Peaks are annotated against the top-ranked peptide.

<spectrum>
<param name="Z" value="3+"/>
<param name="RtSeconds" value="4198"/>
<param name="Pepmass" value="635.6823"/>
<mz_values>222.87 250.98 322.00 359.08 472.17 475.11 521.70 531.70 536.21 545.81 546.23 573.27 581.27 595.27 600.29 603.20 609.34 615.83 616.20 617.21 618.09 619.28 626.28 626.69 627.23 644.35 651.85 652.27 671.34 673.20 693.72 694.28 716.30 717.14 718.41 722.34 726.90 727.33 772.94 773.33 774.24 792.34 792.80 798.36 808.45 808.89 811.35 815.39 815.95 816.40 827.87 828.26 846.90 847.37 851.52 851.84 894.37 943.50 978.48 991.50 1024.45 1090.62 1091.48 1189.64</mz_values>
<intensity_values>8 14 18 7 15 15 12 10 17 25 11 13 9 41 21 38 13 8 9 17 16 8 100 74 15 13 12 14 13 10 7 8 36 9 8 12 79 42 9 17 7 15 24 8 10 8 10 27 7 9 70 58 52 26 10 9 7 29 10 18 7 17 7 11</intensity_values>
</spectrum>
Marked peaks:
475.11,y4+
545.81,b10++
595.27,b11++
603.20,y5+
651.85,b12++
716.30,y6+
717.14,y6+ iso1
718.41,y13++
772.94,b14++
798.36,y7-NH3+
808.45,b15++
811.35,y14++
815.39,y7+
846.90,y15++
894.37,b8+
991.50,b9+
1090.62,b10+
1091.48,b10+ iso1
1189.64,b11+
Likeliest peptide: VIAWLSHSPVVLQNADR 99%
Chemical formula: C86H137N25O24
Mass error: -0.9 ppm
Matched intensity: 28%
Bond coverage: 11 of 16
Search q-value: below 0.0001
Precursor neutral mass: 1904.025 Da
Order not shown by the fragments: V1-I2, L5-S8, D16-R17

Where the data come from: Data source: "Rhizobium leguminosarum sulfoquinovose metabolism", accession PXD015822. Species of origin: Rhizobium cf. leguminosarum. Conditions of this sample: material: whole cell lysate; treatment: sulfoquinovose. The sample was digested using trypsin. Instrument: LTQ Orbitrap Elite (fragmentation by CID). Low-resolution MS/MS; allow 0.5 m/z on fragment masses.